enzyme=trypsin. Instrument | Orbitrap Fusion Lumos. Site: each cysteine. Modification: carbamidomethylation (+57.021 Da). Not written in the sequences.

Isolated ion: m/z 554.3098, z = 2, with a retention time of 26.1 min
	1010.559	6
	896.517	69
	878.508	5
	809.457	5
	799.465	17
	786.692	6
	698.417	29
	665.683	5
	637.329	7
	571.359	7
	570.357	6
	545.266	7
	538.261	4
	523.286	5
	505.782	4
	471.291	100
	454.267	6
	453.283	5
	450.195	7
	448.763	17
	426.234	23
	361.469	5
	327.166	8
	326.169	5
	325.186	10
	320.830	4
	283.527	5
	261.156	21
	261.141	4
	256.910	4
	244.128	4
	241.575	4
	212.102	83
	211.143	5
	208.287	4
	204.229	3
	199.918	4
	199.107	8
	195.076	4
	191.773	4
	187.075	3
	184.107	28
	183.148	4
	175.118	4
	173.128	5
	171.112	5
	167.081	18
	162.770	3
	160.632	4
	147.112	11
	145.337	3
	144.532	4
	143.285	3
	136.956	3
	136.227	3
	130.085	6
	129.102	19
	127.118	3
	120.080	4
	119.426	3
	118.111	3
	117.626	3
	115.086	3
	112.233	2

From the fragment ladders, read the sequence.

Converting the precursor at m/z 554.3098 (2+) to neutral mass gives 1106.605 Da.

y series (read from the C-terminus; start 19.018, water plus a proton):
y1 147.112: +128.094 = K
y2 261.156: +114.044 = N
y4 471.291: +210.135 = a gap (could be L/I + P, in either order)
y5 570.357: +99.066 = V
y 698.417: +128.060 = a gap (could be Q, or A + G, in either order)
y 799.465: +101.048 = T
y 896.517: +97.052 = P
y 1010.559: +114.042 = N
Final y -> MH+: 97.05 = P

b series from the N-terminal end, starting value H+ (1.007):
b2 212.102: +211.095 = a gap (could be N + P, in either order)
b 538.261: +326.159 = residues not identified by this step
b 637.329: +99.068 = V

Reading, N- to C-terminus: PNPT[128.060]V[210.135]NK (unresolved stretches are given as masses).

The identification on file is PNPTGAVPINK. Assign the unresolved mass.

The gap of 128.060 is GA, calculated 128.059.
The gap of 210.135 is PI, calculated 210.137.
Calculated mass 1106.608 Da; observed 1106.605 Da.

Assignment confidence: near certain
Annotation: y1-18 (129.10) | y1-17 (130.09) | y1 (147.11) | int AV (171.11) | int PI-28 (183.15) | a2 (184.11) | b2-17 (195.08) | int PT (199.11) | int PI (211.14) | b2 (212.10) | y2-17 (244.13) | y2 (261.16) | int PIN (325.19) | int PTGA (327.17) | int PTGAV (426.23) | y9^2 (448.76) | b5-17 (450.20) | y4-18 (453.28) | y4-17 (454.27) | y4 (471.29) | y10^2 (505.78) | int PTGAVP (523.29) | b6 (538.26) | y5 (570.36) | b7 (637.33) | y7 (698.42) | y8 (799.47) | y9-18 (878.51) | y9 (896.52) | y10 (1010.56)